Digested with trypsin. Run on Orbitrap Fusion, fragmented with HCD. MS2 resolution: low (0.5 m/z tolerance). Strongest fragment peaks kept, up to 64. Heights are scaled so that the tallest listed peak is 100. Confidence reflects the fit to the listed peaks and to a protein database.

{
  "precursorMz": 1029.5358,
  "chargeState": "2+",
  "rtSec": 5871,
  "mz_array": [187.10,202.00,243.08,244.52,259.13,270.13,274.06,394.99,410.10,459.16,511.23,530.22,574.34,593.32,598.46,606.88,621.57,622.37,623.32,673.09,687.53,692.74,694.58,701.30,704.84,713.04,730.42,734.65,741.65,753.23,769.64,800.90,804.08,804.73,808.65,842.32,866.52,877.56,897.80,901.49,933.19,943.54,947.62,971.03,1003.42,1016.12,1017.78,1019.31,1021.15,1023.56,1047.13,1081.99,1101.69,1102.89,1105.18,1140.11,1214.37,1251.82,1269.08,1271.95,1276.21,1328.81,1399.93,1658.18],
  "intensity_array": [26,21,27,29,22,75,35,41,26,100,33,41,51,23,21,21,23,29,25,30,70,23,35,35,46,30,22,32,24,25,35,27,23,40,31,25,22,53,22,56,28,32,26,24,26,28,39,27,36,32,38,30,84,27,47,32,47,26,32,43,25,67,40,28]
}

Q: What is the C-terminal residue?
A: Arginine, R.

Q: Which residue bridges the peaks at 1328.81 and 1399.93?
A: Peak-to-peak difference 71.12; matches alanine (A), residue mass 71.04.

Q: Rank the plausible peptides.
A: TVSLEEAGGLAETLLDGQVR [secure, 99%]

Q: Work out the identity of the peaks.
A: [(270.13, "b(3)-H2O+"), (274.06, "y(2)+"), (459.16, "y(4)+"), (530.22, "b(5)+"), (574.34, "y(5)+"), (687.53, "y(6)+"), (730.42, "b(7)+"), (901.49, "y(8)+"), (1101.69, "y(10)+"), (1271.95, "y(12)+"), (1328.81, "y(13)+"), (1399.93, "y(14)+")]

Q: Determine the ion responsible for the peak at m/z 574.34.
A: The peak at m/z 574.34 belongs to y(5)+, i.e. the last 5 residues (DGQVR), charge 1+.

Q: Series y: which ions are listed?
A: y2, y4, y5, y6, y8, y10, y12, y13 and y14.